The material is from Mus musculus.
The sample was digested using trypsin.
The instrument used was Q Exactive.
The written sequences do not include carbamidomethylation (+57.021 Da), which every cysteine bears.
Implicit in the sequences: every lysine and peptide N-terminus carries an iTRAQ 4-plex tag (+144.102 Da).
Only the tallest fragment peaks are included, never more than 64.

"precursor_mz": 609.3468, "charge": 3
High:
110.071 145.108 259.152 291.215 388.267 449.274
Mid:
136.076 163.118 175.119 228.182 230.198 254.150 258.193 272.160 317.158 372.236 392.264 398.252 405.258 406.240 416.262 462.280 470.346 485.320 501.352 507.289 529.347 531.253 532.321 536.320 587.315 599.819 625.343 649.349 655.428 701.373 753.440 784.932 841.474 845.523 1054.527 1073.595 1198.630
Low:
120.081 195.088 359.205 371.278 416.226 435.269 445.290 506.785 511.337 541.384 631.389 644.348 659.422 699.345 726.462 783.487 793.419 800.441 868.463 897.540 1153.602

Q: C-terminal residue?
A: Lysine (K)

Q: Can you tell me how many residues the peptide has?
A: 13 amino acid residues.

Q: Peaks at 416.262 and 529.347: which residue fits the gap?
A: Gap: 113.085 | Match: leucine or isoleucine (L/I) | Residue mass: 113.084

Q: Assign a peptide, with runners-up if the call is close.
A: IGTLVGEDKYGNK
Probability: 0.90
Also possible: -

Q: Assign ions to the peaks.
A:
mz,ion
136.076,immonium Y
145.108,cleaved tag
230.198,a1
254.150,GTL-H2O internal
258.193,b1
272.160,GTL internal
291.215,y1
388.267,a3
398.252,b3-H2O
405.258,y2
416.262,b3
449.274,y5 2+
462.280,y3
501.352,a4
506.785,y6 2+
511.337,b4-H2O
529.347,b4
599.819,y8 2+
625.343,y4
649.349,y9 2+
784.932,y12 2+
897.540,y5
1198.630,y8

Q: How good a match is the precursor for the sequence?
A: Calculated m/z 609.3510 implies an error of -6.8 ppm.

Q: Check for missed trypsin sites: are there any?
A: The chain stayed uncut after K9, which makes 1.

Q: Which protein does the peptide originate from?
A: NADH dehydrogenase [ubiquinone] 1 alpha subcomplex subunit 12 (Ndufa12, Q7TMF3), residues 35 to 47.